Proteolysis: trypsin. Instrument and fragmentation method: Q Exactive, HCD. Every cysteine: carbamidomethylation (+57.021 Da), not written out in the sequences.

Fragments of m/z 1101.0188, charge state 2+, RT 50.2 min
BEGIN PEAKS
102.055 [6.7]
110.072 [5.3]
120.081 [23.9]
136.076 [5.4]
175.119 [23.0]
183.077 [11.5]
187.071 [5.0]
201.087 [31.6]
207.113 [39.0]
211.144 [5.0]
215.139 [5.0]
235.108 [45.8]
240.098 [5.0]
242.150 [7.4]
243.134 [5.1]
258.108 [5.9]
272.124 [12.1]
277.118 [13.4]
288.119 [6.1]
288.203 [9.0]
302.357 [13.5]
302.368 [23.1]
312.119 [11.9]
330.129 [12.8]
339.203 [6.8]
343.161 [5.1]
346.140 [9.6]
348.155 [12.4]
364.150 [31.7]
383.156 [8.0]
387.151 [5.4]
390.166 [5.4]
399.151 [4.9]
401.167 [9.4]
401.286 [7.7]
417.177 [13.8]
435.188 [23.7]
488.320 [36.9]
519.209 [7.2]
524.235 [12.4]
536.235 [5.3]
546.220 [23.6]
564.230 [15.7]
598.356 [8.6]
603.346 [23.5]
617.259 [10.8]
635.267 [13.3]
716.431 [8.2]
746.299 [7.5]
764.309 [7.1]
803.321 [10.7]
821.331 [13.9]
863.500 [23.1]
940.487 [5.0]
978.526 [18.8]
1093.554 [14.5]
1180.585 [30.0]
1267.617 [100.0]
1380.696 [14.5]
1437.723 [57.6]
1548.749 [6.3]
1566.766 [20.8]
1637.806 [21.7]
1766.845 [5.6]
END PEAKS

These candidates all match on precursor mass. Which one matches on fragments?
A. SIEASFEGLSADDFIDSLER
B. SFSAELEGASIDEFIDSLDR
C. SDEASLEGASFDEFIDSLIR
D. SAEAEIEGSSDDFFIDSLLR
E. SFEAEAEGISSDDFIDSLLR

Best fit: E
Counting the matched b and y ions gives 1 for A, 2 for B, 7 for C, 8 for D and 23 for E.

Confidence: confident, 99%
Peak labels:
- imm E, 102.055
- imm F, 120.081
- y1, 175.119
- internal EA-H2O, 183.077
- internal EG, 187.071
- internal EA, 201.087
- a2, 207.113
- b2, 235.108
- internal AEG-H2O, 240.098
- internal AEG, 258.108
- internal AEA, 272.124
- internal FE, 277.118
- y2, 288.203
- internal EAE-H2O, 312.119
- internal EAE, 330.129
- b3-H2O, 346.140
- internal FEA, 348.155
- b3, 364.150
- internal EAEG, 387.151
- internal EAEA, 401.167
- y3, 401.286
- b4-H2O, 417.177
- b4, 435.188
- y4, 488.320
- a5, 536.235
- b5-H2O, 546.220
- b5, 564.230
- y5, 603.346
- b6-H2O, 617.259
- b6, 635.267
- y6, 716.431
- b7-H2O, 746.299
- b7, 764.309
- b8-H2O, 803.321
- b8, 821.331
- y7, 863.500
- y8, 978.526
- y9, 1093.554
- y10, 1180.585
- y11, 1267.617
- y12, 1380.696
- y13, 1437.723
- y14-H2O, 1548.749
- y14, 1566.766
- y15, 1637.806
- y16, 1766.845